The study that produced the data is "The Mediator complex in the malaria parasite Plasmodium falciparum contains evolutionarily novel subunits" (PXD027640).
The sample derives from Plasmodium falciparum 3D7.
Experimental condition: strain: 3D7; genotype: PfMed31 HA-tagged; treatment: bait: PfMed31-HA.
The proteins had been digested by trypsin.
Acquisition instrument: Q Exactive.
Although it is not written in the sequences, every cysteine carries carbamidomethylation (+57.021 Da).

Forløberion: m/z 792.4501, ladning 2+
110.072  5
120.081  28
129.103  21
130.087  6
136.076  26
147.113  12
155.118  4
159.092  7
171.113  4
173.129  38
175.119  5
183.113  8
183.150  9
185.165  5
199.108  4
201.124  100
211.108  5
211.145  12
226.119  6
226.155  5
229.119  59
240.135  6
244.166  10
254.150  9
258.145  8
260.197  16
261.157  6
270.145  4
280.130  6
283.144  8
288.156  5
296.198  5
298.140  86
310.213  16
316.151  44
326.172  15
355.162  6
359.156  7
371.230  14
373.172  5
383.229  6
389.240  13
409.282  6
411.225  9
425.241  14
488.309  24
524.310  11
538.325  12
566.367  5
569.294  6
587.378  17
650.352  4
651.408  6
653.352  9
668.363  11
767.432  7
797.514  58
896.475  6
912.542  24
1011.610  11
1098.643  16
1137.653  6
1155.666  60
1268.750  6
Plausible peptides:
1. DLSIGSVDPIVVELK (confident, 99%)
Modified residues: none | Molecular formula: C71H122N16O24 | Theoretical neutral mass: 1582.8818 Da | Precursor mass error: +2.4 ppm | Matched intensity: 73% | Bond coverage: 12 of 14 | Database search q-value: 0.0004 | Organism: Plasmodium falciparum | Order taken from the database: D1-L2, P9-I10
Ions assigned:
| m/z | ion |
|---|---|
| 201.124 | a2 |
| 298.140 | b3-H2O |
| 1155.666 | y11 |
| 229.119 | b2 |
| 797.514 | y7 |
| 316.151 | b3 |
| 488.309 | y4 |
| 912.542 | y8 |
| 129.103 | y1-H2O |
| 587.378 | y5 |
| 260.197 | y2 |
| 310.213 | int. PIV |
| 1098.643 | y10 |
| 326.172 | int. DPI |
| 425.241 | int. VDPI |
| 371.230 | y3-H2O |
| 389.240 | y3 |
| 211.145 | int. PI |
| 538.325 | int. PIVVE |
| 147.113 | y1 |
| 1011.610 | y9 |
| 411.225 | b4-H2O |
| 183.150 | int. PI-CO |
| 258.145 | int. SIG |
| 359.156 | int. GSVD |
| 409.282 | int. PIVV |
| 130.087 | y1-NH3 |
| 1268.750 | y12 |
| 1137.653 | y11-H2O |
| 240.135 | int. SIG-H2O |
| 651.408 | int. PIVVEL |
| 211.108 | b2-H2O |
| 288.156 | a3 |
| 171.113 | int. IG |